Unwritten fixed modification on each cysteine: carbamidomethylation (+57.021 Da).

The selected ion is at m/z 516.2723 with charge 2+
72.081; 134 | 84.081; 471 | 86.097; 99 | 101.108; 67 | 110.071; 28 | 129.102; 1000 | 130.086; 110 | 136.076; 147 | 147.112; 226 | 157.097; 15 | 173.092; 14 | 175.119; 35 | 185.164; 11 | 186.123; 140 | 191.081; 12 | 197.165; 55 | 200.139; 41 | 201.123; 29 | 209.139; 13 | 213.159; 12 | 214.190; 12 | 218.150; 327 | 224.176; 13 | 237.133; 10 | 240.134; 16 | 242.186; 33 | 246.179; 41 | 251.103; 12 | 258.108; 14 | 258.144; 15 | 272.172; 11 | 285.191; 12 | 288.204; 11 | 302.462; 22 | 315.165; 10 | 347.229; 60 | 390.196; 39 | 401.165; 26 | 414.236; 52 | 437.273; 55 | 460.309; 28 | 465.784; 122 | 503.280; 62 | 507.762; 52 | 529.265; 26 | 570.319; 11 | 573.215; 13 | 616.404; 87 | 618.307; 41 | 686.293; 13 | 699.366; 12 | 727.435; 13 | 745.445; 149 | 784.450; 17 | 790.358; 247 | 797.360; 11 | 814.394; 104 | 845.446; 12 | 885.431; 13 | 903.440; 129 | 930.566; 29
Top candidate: KLGDDLGDAK (99%)
PTMs: none
Molecular formula: C43H74N12O17
Explained intensity: 70%
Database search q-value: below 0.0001
Measured neutral mass: 1030.530 Da
Peak identities: y1 +K = 147.112 | y2 +A = 218.150 | y4 +GD = 390.196 | y5 +L = 503.280 | y6 +D = 618.307 | y8 +GD = 790.358 | y9 +L = 903.440 | b2 +KL = 242.186 | b4 +GD = 414.236 | b5 +D = 529.265 | b7 +LG = 699.366 | b8 +D = 814.394 | b9 +A = 885.431 | y1-18 = 129.102 | y1-17 = 130.086 | y2-18 = 200.139 | y2-17 = 201.123 | y3-18 = 315.165 | b2-18 = 224.176 | b8-17 = 797.360 | a1 = 101.108 | a2 = 214.190 | p-17^2 = 507.762 | internal LGDD = 401.165 | immonium K-17 = 84.081 | immonium L/I = 86.097
Probably mixed in: VGKEGVITVK [z=2] - b2 = 157.097 | y2 = 246.179 | b3 = 285.191 | y3 = 347.229 | y4 = 460.309 | b6 = 570.319 | y6 = 616.404 | y7 = 745.445 | b8 = 784.450 | y9 = 930.566

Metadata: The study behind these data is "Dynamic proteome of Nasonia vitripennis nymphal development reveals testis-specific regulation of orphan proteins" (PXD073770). Sampled organism(s): Nasonia vitripennis. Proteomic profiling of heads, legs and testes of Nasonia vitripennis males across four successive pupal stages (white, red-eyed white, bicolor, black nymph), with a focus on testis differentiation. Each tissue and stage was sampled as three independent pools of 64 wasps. Enzyme used for proteolysis: trypsin. Spectrometer: Q Exactive HF.